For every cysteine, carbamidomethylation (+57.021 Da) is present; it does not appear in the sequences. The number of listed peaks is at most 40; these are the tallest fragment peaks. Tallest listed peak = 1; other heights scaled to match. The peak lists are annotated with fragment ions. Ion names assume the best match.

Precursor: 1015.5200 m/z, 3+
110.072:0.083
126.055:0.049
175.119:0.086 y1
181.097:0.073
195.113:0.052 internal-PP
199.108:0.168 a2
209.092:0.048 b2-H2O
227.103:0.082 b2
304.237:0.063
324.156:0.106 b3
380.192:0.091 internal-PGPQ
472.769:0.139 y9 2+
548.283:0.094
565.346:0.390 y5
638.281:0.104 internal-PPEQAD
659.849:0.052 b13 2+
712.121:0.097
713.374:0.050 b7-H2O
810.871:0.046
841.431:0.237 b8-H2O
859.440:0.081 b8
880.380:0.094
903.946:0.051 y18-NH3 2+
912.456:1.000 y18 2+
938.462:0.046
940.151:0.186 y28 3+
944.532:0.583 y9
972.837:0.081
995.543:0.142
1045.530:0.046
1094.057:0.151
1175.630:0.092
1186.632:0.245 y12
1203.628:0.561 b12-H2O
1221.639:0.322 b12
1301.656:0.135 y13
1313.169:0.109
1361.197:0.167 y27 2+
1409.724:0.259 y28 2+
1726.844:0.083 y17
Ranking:
  EPPPPGRQPPPAPPEQADGNAPGPQPPPVR (90%)
PTMs: none
Precursor mass error: +3.9 ppm
Intensity explained: 81%
Bonds covered: 10 of 29
Protein match: Forkhead box protein C1 (FOXC1, Q12948)
Protein positions: 193-222
Organism: Homo sapiens
Observed mass: 3043.538 Da

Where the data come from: The origin of the sample is Homo sapiens. Conditions of this sample: strain: HEK293; material: cells; fraction: 02. Proteolytic enzyme: trypsin. Fragmentation type: HCD.